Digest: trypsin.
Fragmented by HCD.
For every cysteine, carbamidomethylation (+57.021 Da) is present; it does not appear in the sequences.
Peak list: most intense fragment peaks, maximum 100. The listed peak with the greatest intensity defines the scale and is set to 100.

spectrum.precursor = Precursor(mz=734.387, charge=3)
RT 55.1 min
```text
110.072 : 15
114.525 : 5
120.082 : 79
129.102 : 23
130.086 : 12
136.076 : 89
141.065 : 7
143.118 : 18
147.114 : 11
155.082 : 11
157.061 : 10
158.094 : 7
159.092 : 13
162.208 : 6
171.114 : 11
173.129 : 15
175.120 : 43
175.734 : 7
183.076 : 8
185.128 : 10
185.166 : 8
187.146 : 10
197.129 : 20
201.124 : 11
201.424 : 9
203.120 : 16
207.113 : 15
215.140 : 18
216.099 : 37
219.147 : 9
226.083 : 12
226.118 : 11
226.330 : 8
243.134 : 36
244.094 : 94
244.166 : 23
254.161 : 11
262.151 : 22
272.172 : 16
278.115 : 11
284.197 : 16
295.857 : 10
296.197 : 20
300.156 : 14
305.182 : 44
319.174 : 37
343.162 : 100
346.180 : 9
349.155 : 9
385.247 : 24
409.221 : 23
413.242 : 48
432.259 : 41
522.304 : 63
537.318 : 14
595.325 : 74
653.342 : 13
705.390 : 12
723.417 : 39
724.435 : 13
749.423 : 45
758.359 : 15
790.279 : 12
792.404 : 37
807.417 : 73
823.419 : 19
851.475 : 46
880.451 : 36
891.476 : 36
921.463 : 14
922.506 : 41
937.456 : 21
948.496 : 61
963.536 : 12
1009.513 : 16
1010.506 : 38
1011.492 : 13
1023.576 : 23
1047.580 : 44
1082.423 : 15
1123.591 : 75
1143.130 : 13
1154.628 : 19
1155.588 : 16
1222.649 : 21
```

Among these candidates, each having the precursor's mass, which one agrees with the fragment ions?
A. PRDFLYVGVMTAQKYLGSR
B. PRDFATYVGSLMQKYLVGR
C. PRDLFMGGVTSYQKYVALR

A
b and y ions matched in the spectrum: 15 for A, 3 for B and 2 for C.

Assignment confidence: 90%
Peak identities:
mz,ion
120.082,imm. F
136.076,imm. Y
158.094,y1-NH3
175.120,y1
254.161,b2
262.151,y2
319.174,y3
432.259,y4
595.325,y5
705.390,y13++
723.417,y6
792.404,b6
851.475,y7
891.476,b7
922.506,y8
948.496,b8
1023.576,y9
1047.580,b9